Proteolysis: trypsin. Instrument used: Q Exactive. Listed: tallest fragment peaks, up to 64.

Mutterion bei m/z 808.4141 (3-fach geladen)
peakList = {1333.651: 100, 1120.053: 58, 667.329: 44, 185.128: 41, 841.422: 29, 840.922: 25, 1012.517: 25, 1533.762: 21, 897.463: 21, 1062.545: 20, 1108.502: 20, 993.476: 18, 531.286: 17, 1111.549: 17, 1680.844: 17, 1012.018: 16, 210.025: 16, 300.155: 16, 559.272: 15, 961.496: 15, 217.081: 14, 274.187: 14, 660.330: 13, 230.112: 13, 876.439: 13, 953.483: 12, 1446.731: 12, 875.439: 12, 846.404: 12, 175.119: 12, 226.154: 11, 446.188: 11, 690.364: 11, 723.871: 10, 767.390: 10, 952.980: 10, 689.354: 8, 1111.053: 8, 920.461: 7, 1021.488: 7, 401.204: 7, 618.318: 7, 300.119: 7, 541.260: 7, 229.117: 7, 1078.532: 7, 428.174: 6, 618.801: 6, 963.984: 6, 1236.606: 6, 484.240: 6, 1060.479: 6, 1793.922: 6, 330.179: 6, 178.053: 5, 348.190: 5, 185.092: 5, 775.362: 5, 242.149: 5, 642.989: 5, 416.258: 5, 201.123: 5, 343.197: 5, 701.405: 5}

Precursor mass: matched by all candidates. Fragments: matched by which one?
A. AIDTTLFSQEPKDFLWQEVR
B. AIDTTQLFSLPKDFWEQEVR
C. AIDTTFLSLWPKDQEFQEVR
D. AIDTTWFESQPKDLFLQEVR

B; AIDTTQLFSLPKDFWEQEVR. The number of matched b and y ions is 12 for A, 26 for B, 10 for C and 10 for D.

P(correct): 0.99
Fragment annotation:
mz,ion
175.119,y1
274.187,y2
531.286,y4
660.330,y5
846.404,y6
993.476,y7
1108.502,y8
1236.606,y9
618.801,y9++
1333.651,y10
667.329,y10++
1446.731,y11
723.871,y11++
1533.762,y12
767.390,y12++
1680.844,y13
840.922,y13++
1793.922,y14
897.463,y14++
961.496,y15++
1012.018,y16++
1062.545,y17++
1120.053,y18++
185.128,b2
300.155,b3
401.204,b4
952.980,y15-NH3++
1111.053,y18-H2O++
1111.549,y18-NH3++
484.240,b5-H2O
201.123,int SL
217.081,int DT
226.154,int PK
229.117,int ID
230.112,int TQ
242.149,int QL
330.179,int LFS-H2O
343.197,int TQL
348.190,int LFS
446.188,int DTTQ
841.422,y13++ iso1
953.483,y15-NH3++ iso1
1012.517,y16++ iso1
Further peaks fit a co-eluting peptide: ELHSEFSEVMNEIWASDQIR [z=3] - y3 416.258, y5 618.318, y6 689.354, y7 875.439